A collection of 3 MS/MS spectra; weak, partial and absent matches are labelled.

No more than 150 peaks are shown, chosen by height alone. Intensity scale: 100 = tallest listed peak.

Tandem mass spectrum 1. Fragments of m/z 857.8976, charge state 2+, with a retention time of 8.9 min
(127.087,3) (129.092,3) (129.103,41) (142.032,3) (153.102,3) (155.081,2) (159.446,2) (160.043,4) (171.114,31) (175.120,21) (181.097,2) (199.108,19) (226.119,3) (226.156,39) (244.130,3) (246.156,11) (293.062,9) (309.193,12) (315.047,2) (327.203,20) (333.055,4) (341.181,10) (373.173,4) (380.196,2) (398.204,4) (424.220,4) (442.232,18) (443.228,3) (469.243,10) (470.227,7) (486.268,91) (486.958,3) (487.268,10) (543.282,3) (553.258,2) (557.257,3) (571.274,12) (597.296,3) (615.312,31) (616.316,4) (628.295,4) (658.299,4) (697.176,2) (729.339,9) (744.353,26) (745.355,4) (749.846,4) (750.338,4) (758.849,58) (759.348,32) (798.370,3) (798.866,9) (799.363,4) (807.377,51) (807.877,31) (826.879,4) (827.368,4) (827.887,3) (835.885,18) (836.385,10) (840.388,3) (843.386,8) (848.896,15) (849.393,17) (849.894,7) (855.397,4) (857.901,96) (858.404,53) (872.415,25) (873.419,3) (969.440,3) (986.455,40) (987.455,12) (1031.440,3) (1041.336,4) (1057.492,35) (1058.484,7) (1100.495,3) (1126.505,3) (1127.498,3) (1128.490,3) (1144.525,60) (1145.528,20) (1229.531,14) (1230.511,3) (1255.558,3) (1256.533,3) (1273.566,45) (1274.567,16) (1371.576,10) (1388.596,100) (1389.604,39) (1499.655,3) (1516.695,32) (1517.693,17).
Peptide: TPKDESANQEEPE(+14.02)AR, good
Modifications: methylation on E13
Explained intensity: 89%
Protein match: Vasodilator-stimulated phosphoprotein (VASP, P50552)
Residues the ladder does not order: P12-E13
Fragment annotation: 171.114 = a2 | 175.120 = y1 | 181.097 = b2-18 | 199.108 = b2 | 226.156 = internal-PK | 244.130 = internal-KD | 246.156 = y2 | 309.193 = b3-18 | 327.203 = b3 | 341.181 = internal-PKD | 373.173 = internal-KDE | 424.220 = b4-18 | 442.232 = b4 | 469.243 = y4-17 | 470.227 = internal-PKDE | 486.268 = y4 | 487.268 = y4+i | 543.282 = a5 | 553.258 = b5-18 | 557.257 = internal-PKDES | 571.274 = b5 | 597.296 = y5-18 | 615.312 = y5 | 616.316 = y5+i | 628.295 = internal-PKDESA | 658.299 = b6 | 729.339 = b7 | 744.353 = y6 | 745.355 = y6+i | 749.846 = y13-18^2 | 750.338 = y13-17^2 | 758.849 = y13^2 | 759.348 = y13^2+i | 798.370 = y14-18^2 | 798.866 = y14-17^2 | 799.363 = y14-17^2+i | 807.377 = y14^2 | 807.877 = y14^2+i | 843.386 = b8 | 848.896 = p-18^2 | 849.393 = p-18^2+i | 849.894 = p-18^2+2i | 857.901 = p^2 | 858.404 = p^2+i | 872.415 = y7 | 873.419 = y7+i | 986.455 = y8 | 987.455 = y8+i | 1057.492 = y9 | 1100.495 = b10 | 1126.505 = y10-18 | 1144.525 = y10 | 1145.528 = y10+i | 1229.531 = b11 | 1255.558 = y11-18 | 1256.533 = y11-17 | 1273.566 = y11 | 1274.567 = y11+i | 1371.576 = y12-17 | 1388.596 = y12 | 1389.604 = y12+i | 1499.655 = y13-17 | 1516.695 = y13 | 1517.693 = y13+i

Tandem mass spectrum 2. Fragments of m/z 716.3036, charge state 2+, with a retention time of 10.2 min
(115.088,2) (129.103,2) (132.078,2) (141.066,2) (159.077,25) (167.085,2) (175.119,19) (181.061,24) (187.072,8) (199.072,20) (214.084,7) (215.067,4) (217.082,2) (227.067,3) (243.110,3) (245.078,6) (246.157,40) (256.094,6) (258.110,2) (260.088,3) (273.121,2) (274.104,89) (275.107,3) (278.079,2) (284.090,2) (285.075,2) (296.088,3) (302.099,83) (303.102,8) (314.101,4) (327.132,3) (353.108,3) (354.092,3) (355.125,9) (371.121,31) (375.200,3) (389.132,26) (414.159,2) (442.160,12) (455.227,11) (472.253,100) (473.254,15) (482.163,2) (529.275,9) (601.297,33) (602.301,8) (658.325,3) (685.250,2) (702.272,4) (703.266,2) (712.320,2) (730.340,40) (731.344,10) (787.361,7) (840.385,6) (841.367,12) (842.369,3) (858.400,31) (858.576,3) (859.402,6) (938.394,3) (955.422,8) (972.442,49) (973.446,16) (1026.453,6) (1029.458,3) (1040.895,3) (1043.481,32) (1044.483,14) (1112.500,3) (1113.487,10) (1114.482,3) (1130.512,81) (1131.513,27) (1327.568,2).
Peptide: DE(+57.02)SANQEEPEAR, tentative / D(+57.02)ESANQEEPEAR, speculative / (+57.02)-DESANQEEPEAR, speculative
The doubt is over which residue is modified.
Fragment annotation for the leading candidate: 141.066 = internal-SA-18 | 159.077 = internal-SA | 175.119 = y1 | 243.110 = internal-NQ | 246.157 = y2 | 258.110 = internal-QE | 273.121 = internal-SAN | 274.104 = a2 | 275.107 = a2+i | 284.090 = b2-18 | 302.099 = b2 | 303.102 = b2+i | 371.121 = b3-18 | 375.200 = y3 | 389.132 = b3 | 442.160 = b4-18 | 455.227 = y4-17 | 472.253 = y4 | 473.254 = y4+i | 601.297 = y5 | 602.301 = y5+i | 685.250 = b6-17 | 702.272 = b6 | 730.340 = y6 | 731.344 = y6+i | 840.385 = y7-18 | 841.367 = y7-17 | 842.369 = y7-17+i | 858.400 = y7 | 859.402 = y7+i | 955.422 = y8-17 | 972.442 = y8 | 973.446 = y8+i | 1026.453 = y9-17 | 1043.481 = y9 | 1044.483 = y9+i | 1112.500 = y10-18 | 1113.487 = y10-17 | 1114.482 = y10-17+i | 1130.512 = y10 | 1131.513 = y10+i

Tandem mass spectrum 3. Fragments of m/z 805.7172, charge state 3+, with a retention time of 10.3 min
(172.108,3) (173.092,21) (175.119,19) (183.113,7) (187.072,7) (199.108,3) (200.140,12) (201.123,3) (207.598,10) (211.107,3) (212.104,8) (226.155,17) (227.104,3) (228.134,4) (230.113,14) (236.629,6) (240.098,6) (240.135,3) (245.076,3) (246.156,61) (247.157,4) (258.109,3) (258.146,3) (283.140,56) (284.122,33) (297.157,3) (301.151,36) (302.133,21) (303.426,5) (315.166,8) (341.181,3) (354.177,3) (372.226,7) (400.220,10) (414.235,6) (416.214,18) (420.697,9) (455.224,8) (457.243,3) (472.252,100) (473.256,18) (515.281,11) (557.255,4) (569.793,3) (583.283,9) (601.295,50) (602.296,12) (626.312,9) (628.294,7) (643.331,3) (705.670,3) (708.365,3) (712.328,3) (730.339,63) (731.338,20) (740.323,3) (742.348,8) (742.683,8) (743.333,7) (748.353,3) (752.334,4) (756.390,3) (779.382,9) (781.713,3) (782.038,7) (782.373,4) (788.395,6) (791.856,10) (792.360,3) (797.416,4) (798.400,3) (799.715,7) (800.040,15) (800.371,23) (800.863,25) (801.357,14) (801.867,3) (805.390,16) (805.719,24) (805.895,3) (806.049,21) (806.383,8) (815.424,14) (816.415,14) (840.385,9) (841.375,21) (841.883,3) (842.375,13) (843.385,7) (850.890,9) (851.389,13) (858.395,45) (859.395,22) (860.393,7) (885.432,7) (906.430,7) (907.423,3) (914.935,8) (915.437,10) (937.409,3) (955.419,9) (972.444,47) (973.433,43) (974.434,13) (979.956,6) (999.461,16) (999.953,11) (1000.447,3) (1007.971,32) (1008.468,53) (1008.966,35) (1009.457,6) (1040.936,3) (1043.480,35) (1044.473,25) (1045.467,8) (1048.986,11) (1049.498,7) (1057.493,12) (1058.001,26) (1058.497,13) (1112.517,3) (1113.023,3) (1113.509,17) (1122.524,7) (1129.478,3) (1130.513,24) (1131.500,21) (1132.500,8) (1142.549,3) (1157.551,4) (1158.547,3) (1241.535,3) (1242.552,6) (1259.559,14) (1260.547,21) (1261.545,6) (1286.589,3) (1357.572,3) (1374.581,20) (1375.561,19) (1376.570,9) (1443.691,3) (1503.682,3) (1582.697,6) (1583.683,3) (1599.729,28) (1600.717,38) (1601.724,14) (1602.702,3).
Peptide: unidentified

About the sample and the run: Source organism: Homo sapiens. The sample: strain: HEK293; material: immunoprecipitated Myc-VASP gel band; genotype: overexpression of Myc-tagged human VASP; treatment: MG-132; dose: 10 µM; time: 1 h; extract: Myc immunoprecipitation. Enzymatic digestion was performed using trypsin. MS2 spectra: HCD, acquired on Q Exactive HF.